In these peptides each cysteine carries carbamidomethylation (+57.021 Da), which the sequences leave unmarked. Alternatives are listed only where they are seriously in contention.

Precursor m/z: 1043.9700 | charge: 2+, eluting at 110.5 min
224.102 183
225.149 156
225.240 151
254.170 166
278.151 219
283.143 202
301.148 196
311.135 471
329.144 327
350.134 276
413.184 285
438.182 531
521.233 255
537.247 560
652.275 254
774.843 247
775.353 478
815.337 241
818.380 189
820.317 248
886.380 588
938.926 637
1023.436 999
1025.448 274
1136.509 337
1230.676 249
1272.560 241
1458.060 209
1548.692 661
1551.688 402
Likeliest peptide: [Gln->pyro-Glu]-QVPGSSPEWLHAYDVCMK
Match probability: 99%
Other candidates: n/a
Mods: cyclisation to pyroglutamate on the N-terminus
Elemental formula: C93H135N23O28S2
Monoisotopic mass: 2085.9288 Da
Error: -1.6 ppm
Intensity explained: 62%
Protein match: NBAS subunit of NRZ tethering complex (NBAS, A2RRP1)
Protein's organism: Homo sapiens
Peak annotations: 278.151 is y2, 329.144 is PGSS internal, 350.134 is AYD internal, 438.182 is y3, 521.233 is b6-H2O, 537.247 is y4, 652.275 is y5, 774.843 is y12^2, 815.337 is y6, 818.380 is y13^2, 886.380 is y7, 938.926 is y16^2, 1023.436 is y8, 1136.509 is y9, 1548.692 is y12

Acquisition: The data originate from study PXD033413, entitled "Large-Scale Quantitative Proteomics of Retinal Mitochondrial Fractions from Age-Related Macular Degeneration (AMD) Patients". Sample source (organism): Homo sapiens. Peptides were generated by digestion with trypsin. Instrument = Orbitrap Fusion Lumos.